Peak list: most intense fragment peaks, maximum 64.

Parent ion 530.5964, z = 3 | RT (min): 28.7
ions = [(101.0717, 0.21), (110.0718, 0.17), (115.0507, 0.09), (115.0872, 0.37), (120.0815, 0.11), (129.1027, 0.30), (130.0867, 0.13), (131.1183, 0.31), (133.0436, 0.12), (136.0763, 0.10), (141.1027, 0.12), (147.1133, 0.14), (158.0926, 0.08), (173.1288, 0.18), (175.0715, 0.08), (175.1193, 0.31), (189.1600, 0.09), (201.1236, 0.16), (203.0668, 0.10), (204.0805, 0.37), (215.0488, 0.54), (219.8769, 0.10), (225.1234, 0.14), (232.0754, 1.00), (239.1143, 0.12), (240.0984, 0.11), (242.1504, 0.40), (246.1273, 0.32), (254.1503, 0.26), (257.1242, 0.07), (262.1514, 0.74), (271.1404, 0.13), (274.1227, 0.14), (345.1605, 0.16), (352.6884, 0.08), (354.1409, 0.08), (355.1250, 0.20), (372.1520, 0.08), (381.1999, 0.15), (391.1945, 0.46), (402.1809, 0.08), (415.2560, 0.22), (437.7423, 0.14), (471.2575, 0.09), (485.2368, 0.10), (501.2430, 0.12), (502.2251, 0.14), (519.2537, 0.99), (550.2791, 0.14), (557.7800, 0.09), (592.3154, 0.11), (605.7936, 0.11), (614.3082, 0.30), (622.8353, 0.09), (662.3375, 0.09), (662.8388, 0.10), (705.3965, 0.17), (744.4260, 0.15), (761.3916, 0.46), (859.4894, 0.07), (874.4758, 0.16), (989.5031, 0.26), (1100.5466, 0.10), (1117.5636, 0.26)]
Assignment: AC[Carbamidomethyl]LQQDLK[GG]QESR (confident, 99%)
Modified residues: carbamidomethylation on C2 and a diglycine remnant of ubiquitin on K8 | Chemical formula: C63H108N22O24S | Error: +2.9 ppm | Explained intensity: 59% | Bonds covered: 10 of 11 | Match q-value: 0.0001 | Protein: Chromodomain-helicase-DNA-binding protein 1-like (CHD1L, Q86WJ1) | Taxon: Homo sapiens | Observed mass: 1588.767 Da | Residues the ladder does not order: A1-C2
Fragment assignments: y1 (175.1193) | y2 (262.1514) | y3 (391.1945) | y4 (519.2537) | y5 (761.3916) | y5 2+ (381.1999) | y6 (874.4758) | y6 2+ (437.7423) | y7 (989.5031) | y8 (1117.5636) | b2 (232.0754) | b3 (345.1605) | y1-NH3 (158.0926) | y4-H2O (501.2430) | y4-NH3 (502.2251) | y8-H2O 2+ (550.2791) | y9-H2O 2+ (614.3082) | a2 (204.0805) | internal LQ (242.1504) | internal C[Carbamidomethyl]L-CO (246.1273) | internal QQ (257.1242) | internal C[Carbamidomethyl]L (274.1227) | internal QQD (372.1520) | internal C[Carbamidomethyl]LQ (402.1809) | internal DLK[GG] (471.2575) | internal LQQD (485.2368) | immonium Q (101.0717) | immonium C(cam) (133.0436)

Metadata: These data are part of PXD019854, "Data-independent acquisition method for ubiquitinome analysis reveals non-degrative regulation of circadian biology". The sample material stems from Homo sapiens. Proteolysis: trypsin. Tandem mass spectra were obtained on Q Exactive by means of HCD fragmentation.